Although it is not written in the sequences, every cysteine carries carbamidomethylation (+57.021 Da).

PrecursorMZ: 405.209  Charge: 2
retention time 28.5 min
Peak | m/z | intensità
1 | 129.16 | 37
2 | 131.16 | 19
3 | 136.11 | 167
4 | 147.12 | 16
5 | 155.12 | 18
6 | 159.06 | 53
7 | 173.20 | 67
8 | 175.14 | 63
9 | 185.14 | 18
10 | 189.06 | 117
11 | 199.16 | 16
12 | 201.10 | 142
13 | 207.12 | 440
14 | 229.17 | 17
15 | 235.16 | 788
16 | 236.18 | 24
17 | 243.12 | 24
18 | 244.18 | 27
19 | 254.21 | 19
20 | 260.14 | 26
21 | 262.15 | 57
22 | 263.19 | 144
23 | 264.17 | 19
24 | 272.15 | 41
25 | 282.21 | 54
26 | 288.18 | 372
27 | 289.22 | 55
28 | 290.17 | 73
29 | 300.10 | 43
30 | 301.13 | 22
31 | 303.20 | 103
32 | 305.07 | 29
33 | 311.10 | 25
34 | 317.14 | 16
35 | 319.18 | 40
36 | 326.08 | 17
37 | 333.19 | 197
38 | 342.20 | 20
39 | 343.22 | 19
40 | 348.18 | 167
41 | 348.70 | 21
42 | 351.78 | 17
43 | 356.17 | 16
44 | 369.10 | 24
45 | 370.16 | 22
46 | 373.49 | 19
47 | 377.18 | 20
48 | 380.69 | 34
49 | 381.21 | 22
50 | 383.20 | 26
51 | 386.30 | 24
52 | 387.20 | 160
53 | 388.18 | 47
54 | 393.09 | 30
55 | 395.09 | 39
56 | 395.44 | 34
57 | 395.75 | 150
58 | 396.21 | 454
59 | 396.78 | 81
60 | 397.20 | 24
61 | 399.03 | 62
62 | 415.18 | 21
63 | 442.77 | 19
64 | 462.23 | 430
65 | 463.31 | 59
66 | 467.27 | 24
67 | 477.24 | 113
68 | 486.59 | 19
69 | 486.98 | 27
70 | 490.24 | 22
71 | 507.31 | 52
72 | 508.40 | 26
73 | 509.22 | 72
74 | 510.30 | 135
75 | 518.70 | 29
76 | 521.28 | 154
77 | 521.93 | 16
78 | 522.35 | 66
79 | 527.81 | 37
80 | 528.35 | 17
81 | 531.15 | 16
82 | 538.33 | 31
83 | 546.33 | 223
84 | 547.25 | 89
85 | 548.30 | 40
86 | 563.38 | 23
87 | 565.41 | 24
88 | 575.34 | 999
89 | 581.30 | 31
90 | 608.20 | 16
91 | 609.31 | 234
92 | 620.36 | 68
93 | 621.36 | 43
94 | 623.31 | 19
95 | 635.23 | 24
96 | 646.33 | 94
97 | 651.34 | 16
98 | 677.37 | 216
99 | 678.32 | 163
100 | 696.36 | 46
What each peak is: y1 +R at 175.14; y2 +S at 262.15; y3 +A at 333.19; y4 +E at 462.23; y5 +I at 575.34; y5++ at 288.18; y6 +A at 646.33; b2 +YA at 235.16; b3 +I at 348.18; b4 +E at 477.24; b6 +AS at 635.23; y2-H2O at 244.18; a2 at 207.12; precursor-H2O++ at 396.21; y4 isotope at 463.31
Proposed peptide: YAIEASR
Probability correct: 99%
Modified residues: none; Elemental formula: C35H56N10O12; Monoisotopic mass: 808.4079 Da; Matched intensity: 49%; Bond coverage: 6 of 6; Protein: Beta-galactosidase (AB1Y20_000750, A0AB34K5P6); Position in protein: 204-210; Protein's organism: Prymnesium parvum

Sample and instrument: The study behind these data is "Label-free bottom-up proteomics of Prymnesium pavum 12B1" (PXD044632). Source species: Prymnesium parvum. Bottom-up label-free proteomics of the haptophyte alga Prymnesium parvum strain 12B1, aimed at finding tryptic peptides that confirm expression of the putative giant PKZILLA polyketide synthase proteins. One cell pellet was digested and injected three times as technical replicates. Sample conditions: strain: 12B1; material: lyophilized cell pellet; extract: tryptic peptides (urea/SDS lysate). Protein digestion was performed with trypsin. The spectra come from Orbitrap Fusion, and fragmentation was by CID. Low-resolution MS/MS; allow 0.5 m/z on fragment masses.